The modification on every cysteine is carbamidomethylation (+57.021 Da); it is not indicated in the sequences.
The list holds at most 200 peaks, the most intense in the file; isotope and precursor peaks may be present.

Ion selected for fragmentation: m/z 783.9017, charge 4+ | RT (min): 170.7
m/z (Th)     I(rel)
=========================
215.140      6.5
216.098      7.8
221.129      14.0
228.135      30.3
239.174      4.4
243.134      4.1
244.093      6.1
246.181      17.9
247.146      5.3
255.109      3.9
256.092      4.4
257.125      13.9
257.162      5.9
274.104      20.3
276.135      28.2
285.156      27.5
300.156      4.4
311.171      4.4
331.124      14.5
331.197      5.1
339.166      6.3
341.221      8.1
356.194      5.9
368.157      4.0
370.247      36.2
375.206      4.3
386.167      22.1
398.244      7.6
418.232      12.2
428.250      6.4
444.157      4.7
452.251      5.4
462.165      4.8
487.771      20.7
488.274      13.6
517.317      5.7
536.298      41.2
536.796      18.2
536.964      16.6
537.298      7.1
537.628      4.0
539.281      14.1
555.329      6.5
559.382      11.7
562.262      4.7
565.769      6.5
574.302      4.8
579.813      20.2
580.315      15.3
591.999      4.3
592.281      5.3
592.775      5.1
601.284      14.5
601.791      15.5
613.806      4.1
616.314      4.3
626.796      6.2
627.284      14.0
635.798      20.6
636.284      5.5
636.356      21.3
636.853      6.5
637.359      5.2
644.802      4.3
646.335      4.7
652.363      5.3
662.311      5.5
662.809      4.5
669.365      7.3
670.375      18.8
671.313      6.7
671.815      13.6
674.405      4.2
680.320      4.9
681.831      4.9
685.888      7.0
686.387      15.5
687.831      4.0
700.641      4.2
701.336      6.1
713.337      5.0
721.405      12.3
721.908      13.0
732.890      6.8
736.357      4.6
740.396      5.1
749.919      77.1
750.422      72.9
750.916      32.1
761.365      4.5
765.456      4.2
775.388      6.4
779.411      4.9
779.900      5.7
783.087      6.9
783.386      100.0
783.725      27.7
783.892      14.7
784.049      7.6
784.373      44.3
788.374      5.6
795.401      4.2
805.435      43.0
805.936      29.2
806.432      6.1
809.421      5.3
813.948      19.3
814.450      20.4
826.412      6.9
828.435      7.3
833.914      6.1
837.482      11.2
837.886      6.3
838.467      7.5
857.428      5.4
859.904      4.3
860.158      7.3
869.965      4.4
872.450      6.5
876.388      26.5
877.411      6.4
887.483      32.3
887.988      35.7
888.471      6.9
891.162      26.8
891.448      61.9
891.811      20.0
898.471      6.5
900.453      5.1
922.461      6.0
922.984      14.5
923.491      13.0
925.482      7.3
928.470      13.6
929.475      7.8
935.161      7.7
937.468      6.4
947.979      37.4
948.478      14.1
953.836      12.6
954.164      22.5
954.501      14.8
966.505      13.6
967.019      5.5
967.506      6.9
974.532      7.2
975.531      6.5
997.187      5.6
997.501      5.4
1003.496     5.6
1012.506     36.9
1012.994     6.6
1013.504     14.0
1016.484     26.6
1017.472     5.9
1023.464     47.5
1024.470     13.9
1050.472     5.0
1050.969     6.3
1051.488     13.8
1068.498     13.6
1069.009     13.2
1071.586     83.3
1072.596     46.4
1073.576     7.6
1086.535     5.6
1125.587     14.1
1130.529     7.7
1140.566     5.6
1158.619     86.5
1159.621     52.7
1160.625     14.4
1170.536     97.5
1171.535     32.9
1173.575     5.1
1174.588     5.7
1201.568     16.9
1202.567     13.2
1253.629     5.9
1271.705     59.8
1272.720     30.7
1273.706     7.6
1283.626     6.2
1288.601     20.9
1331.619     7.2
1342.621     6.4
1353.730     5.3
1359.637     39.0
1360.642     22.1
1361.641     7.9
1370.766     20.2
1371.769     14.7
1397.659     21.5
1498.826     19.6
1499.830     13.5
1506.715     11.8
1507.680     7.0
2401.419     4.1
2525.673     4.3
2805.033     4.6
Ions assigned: 246.18 = y2 +VK | 559.38 = y5 +SLL | 674.41 = y6 +D | 837.48 = y7 +Y | 974.53 = y8 +H | 487.77 = y8++ | 1071.59 = y9 +P | 536.30 = y9++ | 1158.62 = y10 +S | 579.81 = y10++ | 1271.71 = y11 +I | 636.36 = y11++ | 1370.77 = y12 +V | 685.89 = y12++ | 721.41 = y13++ +A | 1498.83 = y14 +G | 749.92 = y14++ | 813.95 = y15++ +Q | 887.48 = y16++ +F | 953.84 = y27+++ | 274.10 = b3 +SGE | 331.12 = b4 +G | 462.17 = b5 +M | 788.37 = b8 +GIR | 1016.48 = b10 +LD | 1130.53 = b11 +N | 565.77 = b11++ | 1201.57 = b12 +A | 601.28 = b12++ | 1288.60 = b13 +S | 644.80 = b13++ | 1359.64 = b14 +A | 680.32 = b14++ | 1506.72 = b15 +F | 1353.73 = y12-NH3 | 805.44 = y15-NH3++ | 256.09 = b3-H2O | 444.16 = b5-H2O | 592.28 = b12-H2O++ | 592.78 = b12-NH3++ | 635.80 = b13-H2O++ | 636.28 = b13-NH3++ | 1342.62 = b14-NH3 | 671.31 = b14-H2O++ | 671.82 = b14-NH3++ | 837.89 = b17-NH3++ | 1173.58 = a12 | 228.14 = int. GAV | 244.09 = int. GEG | 257.13 = int. QGA | 276.14 = int. FQ | 341.22 = int. GAVI | 356.19 = int. QGAV | 488.27 = y8++ isotope | 536.80 = y9++ isotope | 537.30 = y9++ 2nd isotope | 580.32 = y10++ isotope | 601.79 = b12++ isotope | 636.85 = y11++ isotope | 637.36 = y11++ 2nd isotope | 721.91 = y13++ isotope | 750.42 = y14++ isotope | 805.94 = y15-NH3++ isotope | 806.43 = y15-NH3++ 2nd isotope | 814.45 = y15++ isotope | 887.99 = y16++ isotope | 954.16 = y27+++ isotope | 954.50 = y27+++ 2nd isotope | 975.53 = y8 isotope | 1072.60 = y9 isotope | 1159.62 = y10 isotope | 1160.63 = y10 2nd isotope | 1174.59 = a12 isotope | 1202.57 = b12 isotope | 1360.64 = b14 isotope | 1361.64 = b14 2nd isotope | 1371.77 = y12 isotope | 1499.83 = y14 isotope
Best candidate: SGEGMGIRLDNASAFQGAVISPHYDSLLVK
Chance of being right: 99%
Modifications: none | Theoretical neutral mass: 3131.5710 Da | Bond coverage: 21 of 29 | Precursor neutral mass: 3131.578 Da

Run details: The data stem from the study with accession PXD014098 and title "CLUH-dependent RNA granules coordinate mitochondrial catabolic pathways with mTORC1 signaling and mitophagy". Origin (species): Mus musculus. Conditions of this sample: material: primary hepatocytes; genotype: liver-specific Cluh knockout. Protease used: trypsin. The instrument was Q Exactive, and the fragmentation method was HCD.